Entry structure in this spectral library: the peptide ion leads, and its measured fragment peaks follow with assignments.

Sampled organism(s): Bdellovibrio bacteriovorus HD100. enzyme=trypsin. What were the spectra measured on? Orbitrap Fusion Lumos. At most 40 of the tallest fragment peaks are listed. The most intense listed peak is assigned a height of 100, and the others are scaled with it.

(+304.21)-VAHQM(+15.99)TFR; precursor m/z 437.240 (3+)
m/z 110.071 intensiteit 56 Imm-H;
m/z 175.119 intensiteit 21 y1;
m/z 226.822 intensiteit 78;
m/z 288.201 intensiteit 15;
m/z 292.695 intensiteit 7;
m/z 305.161 intensiteit 10 y2-NH3;
m/z 305.215 intensiteit 13 intact tag;
m/z 306.693 intensiteit 16 b3²⁺;
m/z 315.206 intensiteit 18;
m/z 322.188 intensiteit 16 y2;
m/z 356.725 intensiteit 11;
m/z 368.680 intensiteit 11;
m/z 370.721 intensiteit 11 b4²⁺;
m/z 376.287 intensiteit 12 a1;
m/z 386.199 intensiteit 10;
m/z 404.282 intensiteit 41 b1;
m/z 410.230 intensiteit 8;
m/z 415.240 intensiteit 8;
m/z 415.904 intensiteit 11 prec-CH4SO³⁺;
m/z 422.964 intensiteit 14;
m/z 423.235 intensiteit 14 y3;
m/z 451.320 intensiteit 12;
m/z 475.319 intensiteit 100 b2;
m/z 506.270 intensiteit 32 y4-CH4SO;
m/z 522.356 intensiteit 5;
m/z 543.789 intensiteit 6;
m/z 553.373 intensiteit 5;
m/z 556.383 intensiteit 6;
m/z 570.268 intensiteit 6 y4;
m/z 584.382 intensiteit 5 a3;
m/z 593.393 intensiteit 5;
m/z 612.376 intensiteit 11 b3;
m/z 617.304 intensiteit 16;
m/z 634.330 intensiteit 52 y5-CH4SO;
m/z 694.891 intensiteit 6;
m/z 698.329 intensiteit 9 y5;
m/z 745.428 intensiteit 5;
m/z 771.388 intensiteit 8 y6-CH4SO;
m/z 842.422 intensiteit 18 y7-CH4SO;
m/z 906.428 intensiteit 9 y7
Estimated probability: 99%

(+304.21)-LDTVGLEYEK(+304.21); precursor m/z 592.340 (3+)
m/z 136.076 intensiteit 15 Imm-Y;
m/z 226.813 intensiteit 35;
m/z 226.828 intensiteit 53;
m/z 230.169 intensiteit 12;
m/z 239.095 intensiteit 8;
m/z 265.117 intensiteit 9;
m/z 305.213 intensiteit 11 intact tag;
m/z 331.195 intensiteit 15;
m/z 380.729 intensiteit 13;
m/z 392.246 intensiteit 11;
m/z 430.263 intensiteit 12;
m/z 450.313 intensiteit 8;
m/z 451.318 intensiteit 91 y1;
m/z 461.267 intensiteit 16;
m/z 479.277 intensiteit 80;
m/z 533.324 intensiteit 16 b2;
m/z 552.366 intensiteit 45;
m/z 564.365 intensiteit 54;
m/z 571.298 intensiteit 13;
m/z 574.348 intensiteit 17;
m/z 580.360 intensiteit 28 y2;
m/z 604.362 intensiteit 14;
m/z 634.371 intensiteit 35 b3;
m/z 653.413 intensiteit 23;
m/z 660.377 intensiteit 13;
m/z 661.382 intensiteit 89;
m/z 704.426 intensiteit 8;
m/z 732.454 intensiteit 21;
m/z 733.441 intensiteit 15 b4;
m/z 743.425 intensiteit 13 y3;
m/z 759.448 intensiteit 9;
m/z 760.449 intensiteit 100;
m/z 790.460 intensiteit 67 b5;
m/z 846.398 intensiteit 23;
m/z 859.516 intensiteit 23;
m/z 872.465 intensiteit 10 y4;
m/z 903.543 intensiteit 10 b6;
m/z 917.440 intensiteit 13;
m/z 930.555 intensiteit 15;
m/z 1032.589 intensiteit 10 b7
Estimated probability: 99%